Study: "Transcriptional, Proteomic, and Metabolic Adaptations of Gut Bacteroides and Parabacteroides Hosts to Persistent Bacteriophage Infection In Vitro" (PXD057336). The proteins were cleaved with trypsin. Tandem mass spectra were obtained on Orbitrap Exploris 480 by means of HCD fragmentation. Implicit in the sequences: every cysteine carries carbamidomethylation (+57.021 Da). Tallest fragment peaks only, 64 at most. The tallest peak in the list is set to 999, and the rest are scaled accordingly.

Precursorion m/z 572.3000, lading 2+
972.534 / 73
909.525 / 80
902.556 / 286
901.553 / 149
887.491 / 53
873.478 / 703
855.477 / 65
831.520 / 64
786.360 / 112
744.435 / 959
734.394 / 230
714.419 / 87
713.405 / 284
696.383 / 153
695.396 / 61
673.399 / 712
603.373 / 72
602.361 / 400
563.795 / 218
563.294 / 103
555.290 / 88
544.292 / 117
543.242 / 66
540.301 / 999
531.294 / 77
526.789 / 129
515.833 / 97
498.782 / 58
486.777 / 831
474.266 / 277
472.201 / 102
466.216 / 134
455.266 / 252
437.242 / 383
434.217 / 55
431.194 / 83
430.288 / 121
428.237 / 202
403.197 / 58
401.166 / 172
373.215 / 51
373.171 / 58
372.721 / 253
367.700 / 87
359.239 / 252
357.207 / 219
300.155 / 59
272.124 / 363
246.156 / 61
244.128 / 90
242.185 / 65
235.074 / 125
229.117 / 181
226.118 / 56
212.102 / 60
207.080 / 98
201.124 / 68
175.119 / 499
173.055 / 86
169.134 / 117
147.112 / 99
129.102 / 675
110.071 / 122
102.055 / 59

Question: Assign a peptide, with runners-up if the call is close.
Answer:
* M[+15.9949]SPVPADVRR: 98%

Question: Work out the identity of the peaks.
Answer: 175.119 is y1, 207.080 is a2, 235.074 is b2, 357.207 is y6^2+, 430.288 is y3, 431.194 is b4, 455.266 is y8^2+, 498.782 is y9^2+, 540.301 is prec-CH4SO^2+, 563.294 is prec-H2O^2+, 695.396 is y6-H2O, 696.383 is y6-NH3, 713.405 is y6, 909.525 is y8

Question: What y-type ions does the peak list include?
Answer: y1, y3, y6, y8 and y9.

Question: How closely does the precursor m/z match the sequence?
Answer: The calculated value is m/z 572.3006, and the resulting error is -1.0 ppm.